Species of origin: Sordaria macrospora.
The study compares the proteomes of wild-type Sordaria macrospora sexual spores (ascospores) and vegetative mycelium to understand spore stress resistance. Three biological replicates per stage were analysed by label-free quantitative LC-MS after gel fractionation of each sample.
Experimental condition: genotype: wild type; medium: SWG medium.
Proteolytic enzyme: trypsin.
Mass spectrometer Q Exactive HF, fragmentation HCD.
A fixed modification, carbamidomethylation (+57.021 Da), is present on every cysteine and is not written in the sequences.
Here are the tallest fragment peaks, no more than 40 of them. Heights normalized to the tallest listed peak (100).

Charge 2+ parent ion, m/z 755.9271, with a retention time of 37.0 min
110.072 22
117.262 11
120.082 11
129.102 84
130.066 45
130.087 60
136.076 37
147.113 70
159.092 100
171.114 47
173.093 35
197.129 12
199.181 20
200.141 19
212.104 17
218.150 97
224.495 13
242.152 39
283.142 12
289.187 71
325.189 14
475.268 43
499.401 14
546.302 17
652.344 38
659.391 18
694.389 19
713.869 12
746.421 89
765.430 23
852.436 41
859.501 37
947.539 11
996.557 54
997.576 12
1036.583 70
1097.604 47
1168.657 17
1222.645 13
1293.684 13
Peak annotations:
ion	m/z
y1	147.113
y2	218.150
y3	289.187
y4	475.268
y5	546.302
y6	659.391
y7	746.421
y8	859.501
y9	996.557
y10	1097.604
y11	1168.657
b2	171.114
b3	242.152
b7	652.344
b8	765.430
b11	1036.583
b12	1222.645
b13	1293.684
y1-H2O	129.102
y1-NH3	130.087
y2-H2O	200.141
b4-H2O	325.189
b10-H2O	947.539
AT internal	173.093
immonium H	110.072
immonium W	159.092
Proposed sequence: LGATATHLSLAWAAK
Est. probability: 99%
Close rivals: none
Theoretical neutral mass: 1509.8304 Da
Precursor error: +6.1 ppm
Intensity explained: 81%
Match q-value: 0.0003
Taxon: Sordaria macrospora
Observed mass: 1509.840 Da
Order not fixed by the main ion series: L1-G2